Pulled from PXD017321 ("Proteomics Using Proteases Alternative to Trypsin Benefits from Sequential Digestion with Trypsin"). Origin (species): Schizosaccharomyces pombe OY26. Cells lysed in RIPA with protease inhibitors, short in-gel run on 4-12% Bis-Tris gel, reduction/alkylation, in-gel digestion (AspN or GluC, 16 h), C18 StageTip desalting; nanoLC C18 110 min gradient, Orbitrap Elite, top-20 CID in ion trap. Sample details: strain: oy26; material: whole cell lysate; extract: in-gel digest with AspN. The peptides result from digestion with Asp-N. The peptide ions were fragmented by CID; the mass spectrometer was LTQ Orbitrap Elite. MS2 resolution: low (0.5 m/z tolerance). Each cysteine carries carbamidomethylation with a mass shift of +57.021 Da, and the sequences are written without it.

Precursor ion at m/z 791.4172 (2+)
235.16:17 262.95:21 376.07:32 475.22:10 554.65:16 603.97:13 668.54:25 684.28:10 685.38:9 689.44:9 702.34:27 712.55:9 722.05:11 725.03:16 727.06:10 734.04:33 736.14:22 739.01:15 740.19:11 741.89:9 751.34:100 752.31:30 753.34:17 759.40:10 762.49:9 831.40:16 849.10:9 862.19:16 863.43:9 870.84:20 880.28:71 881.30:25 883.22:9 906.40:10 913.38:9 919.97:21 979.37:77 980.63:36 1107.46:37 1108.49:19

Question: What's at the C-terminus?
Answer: Serine [S].

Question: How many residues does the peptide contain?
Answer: 14 residues long.

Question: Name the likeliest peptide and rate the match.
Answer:
* DFLVKVEPASRAYS - 99%

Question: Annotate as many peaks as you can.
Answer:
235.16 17 none
262.95 21 b2
376.07 32 b3
475.22 10 b4
554.65 16 y10^2
603.97 13 y11^2
668.54 25 none
684.28 10 b6-H2O
685.38 9 none
689.44 9 none
702.34 27 b6
712.55 9 none
722.05 11 none
725.03 16 none
727.06 10 none
734.04 33 y13^2
736.14 22 none
739.01 15 b13^2
740.19 11 none
741.89 9 none
751.34 100 y7
752.31 30 y7+i
753.34 17 none
759.40 10 none
762.49 9 none
831.40 16 b7
849.10 9 none
862.19 16 none
863.43 9 none
870.84 20 none
880.28 71 y8
881.30 25 y8+i
883.22 9 none
906.40 10 none
913.38 9 none
919.97 21 none
979.37 77 y9
980.63 36 none
1107.46 37 y10
1108.49 19 y10+i

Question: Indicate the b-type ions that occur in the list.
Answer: b2, b3, b4, b6, b7 and b13.

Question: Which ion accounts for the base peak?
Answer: m/z 751.34, ion y7, the last 7 residues (PASRAYS), charge 1+.

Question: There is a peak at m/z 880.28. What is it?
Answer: The peak at m/z 880.28 belongs to y8, i.e. the last 8 residues (EPASRAYS), charge 1+.

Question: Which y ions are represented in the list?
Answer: y7, y8, y9, y10, y11 and y13.